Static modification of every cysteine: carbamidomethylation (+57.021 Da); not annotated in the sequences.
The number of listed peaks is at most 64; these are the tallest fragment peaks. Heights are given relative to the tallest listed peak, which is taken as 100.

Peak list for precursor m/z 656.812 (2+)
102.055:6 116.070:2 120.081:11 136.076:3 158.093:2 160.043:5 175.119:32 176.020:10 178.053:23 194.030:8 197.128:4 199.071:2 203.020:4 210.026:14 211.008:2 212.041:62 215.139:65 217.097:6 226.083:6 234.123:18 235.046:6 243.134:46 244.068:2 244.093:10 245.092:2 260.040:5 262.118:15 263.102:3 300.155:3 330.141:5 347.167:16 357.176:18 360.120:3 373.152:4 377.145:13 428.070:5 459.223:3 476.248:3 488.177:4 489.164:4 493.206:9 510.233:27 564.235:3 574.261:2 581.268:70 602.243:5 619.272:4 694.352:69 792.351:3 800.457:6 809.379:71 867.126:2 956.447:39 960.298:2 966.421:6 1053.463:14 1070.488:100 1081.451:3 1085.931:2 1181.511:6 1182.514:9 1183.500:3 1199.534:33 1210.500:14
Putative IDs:
#1 IENFDIAYGDR	almost certain
Modifications: none
Bonds covered: 9 of 10
Residues whose order the peaks leave open: G9-D10
Ions assigned:
102.055 6 imm E
116.070 2 unassigned
120.081 11 imm F
136.076 3 imm Y
158.093 2 y(1)-NH3
160.043 5 unassigned
175.119 32 y(1)
176.020 10 unassigned
178.053 23 unassigned
194.030 8 unassigned
197.128 4 unassigned
199.071 2 unassigned
203.020 4 unassigned
210.026 14 unassigned
211.008 2 unassigned
212.041 62 unassigned
215.139 65 a(2)
217.097 6 unassigned
226.083 6 EN-H2O internal
234.123 18 NF-CO internal
235.046 6 unassigned
243.134 46 b(2)
244.068 2 unassigned
244.093 10 EN internal
245.092 2 unassigned
260.040 5 unassigned
262.118 15 NF internal
263.102 3 FD internal
300.155 3 DIA internal
330.141 5 y(3)-NH3
347.167 16 y(3)
357.176 18 b(3)
360.120 3 unassigned
373.152 4 unassigned
377.145 13 NFD internal
428.070 5 unassigned
459.223 3 unassigned
476.248 3 unassigned
488.177 4 unassigned
489.164 4 unassigned
493.206 9 y(4)-NH3
510.233 27 y(4)
564.235 3 unassigned
574.261 2 unassigned
581.268 70 y(5)
602.243 5 b(5)-NH3
619.272 4 b(5)
694.352 69 y(6)
792.351 3 y(7)-NH3
800.457 6 unassigned
809.379 71 y(7)
867.126 2 unassigned
956.447 39 y(8)
960.298 2 unassigned
966.421 6 unassigned
1053.463 14 y(9)-NH3
1070.488 100 y(9)
1081.451 3 unassigned
1085.931 2 unassigned
1181.511 6 unassigned
1182.514 9 y(10)-NH3
1183.500 3 unassigned
1199.534 33 y(10)
1210.500 14 unassigned

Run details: Proteins were proteolysed with trypsin. Instrument: Q Exactive; fragmentation: HCD.